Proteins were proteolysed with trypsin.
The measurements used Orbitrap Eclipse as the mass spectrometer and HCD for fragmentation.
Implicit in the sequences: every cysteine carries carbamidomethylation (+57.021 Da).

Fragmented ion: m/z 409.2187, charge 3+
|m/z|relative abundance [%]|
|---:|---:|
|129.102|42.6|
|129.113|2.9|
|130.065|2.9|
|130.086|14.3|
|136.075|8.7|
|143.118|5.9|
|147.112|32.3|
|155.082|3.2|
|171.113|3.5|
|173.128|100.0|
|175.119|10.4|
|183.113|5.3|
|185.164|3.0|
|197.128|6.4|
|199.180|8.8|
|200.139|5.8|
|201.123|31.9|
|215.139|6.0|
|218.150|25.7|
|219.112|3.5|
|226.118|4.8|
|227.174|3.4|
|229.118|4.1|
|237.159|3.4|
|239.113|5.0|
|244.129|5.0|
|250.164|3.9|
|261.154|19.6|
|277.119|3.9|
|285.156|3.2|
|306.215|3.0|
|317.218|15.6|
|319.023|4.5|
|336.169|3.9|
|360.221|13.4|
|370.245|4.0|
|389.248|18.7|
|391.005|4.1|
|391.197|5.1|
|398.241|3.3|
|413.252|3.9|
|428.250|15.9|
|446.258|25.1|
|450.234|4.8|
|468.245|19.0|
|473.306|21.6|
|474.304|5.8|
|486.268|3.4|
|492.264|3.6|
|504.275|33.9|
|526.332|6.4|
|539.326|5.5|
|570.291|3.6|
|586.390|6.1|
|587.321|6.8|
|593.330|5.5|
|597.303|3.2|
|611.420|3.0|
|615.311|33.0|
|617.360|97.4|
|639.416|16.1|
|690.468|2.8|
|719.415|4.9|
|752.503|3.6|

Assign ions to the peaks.
147.112: y1 +K
218.150: y2 +A
317.218: y3 +V
446.258: y4 +E
593.330: y5 +F
492.264: y8++ +KDF
129.102: y1-H2O
130.086: y1-NH3
200.139: y2-H2O
201.123: y2-NH3
428.250: y4-H2O
468.245: b4-H2O
615.311: b5-H2O
215.139: a2
391.197: internal-KDF

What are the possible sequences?
EIKDFFEVAK [99%]